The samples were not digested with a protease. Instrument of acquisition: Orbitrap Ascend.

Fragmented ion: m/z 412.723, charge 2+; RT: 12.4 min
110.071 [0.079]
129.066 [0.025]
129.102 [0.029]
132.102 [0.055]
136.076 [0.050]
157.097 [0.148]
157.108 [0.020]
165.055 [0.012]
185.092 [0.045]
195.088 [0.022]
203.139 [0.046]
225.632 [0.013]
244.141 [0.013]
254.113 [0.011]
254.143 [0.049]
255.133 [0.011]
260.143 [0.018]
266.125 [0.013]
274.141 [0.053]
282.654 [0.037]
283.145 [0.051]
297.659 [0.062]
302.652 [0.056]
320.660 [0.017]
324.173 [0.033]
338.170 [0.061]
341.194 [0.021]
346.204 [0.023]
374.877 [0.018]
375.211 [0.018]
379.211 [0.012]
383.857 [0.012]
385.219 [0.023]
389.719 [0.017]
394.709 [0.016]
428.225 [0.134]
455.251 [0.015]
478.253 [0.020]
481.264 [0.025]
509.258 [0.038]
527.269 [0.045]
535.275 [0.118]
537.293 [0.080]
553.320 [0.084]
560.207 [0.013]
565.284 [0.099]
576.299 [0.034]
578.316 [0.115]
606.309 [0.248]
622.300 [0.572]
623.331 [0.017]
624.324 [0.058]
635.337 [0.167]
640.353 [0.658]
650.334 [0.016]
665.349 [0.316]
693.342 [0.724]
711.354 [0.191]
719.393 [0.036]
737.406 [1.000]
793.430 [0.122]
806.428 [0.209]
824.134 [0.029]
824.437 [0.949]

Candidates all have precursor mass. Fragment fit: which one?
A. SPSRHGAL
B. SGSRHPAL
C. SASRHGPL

A fits best. Tally of matched b and y ions: 11 for A, 5 for B and 3 for C.

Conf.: 0.99
Ion assignments: H immonium 110.071, int. GA 129.066, y1 132.102, a2 157.097, b2 185.092, int. HG 195.088, y2 203.139, int. SR 244.141, b3-H2O 254.113, int. HGA 266.125, b5-H2O(2+) 274.141, b5(2+) 283.145, b6-H2O(2+) 302.652, b7-H2O(2+) 338.170, int. PSR 341.194, y4-H2O 379.211, b4 428.225, int. PSRH 478.253, int. PSRHG 535.275, a5 537.293, y5 553.320, b5 565.284, int. PSRHGA 606.309, b6 622.300, y6-NH3 623.331, y6 640.353, a7 665.349, b7 693.342, y7-H2O 719.393, y7 737.406, p 824.437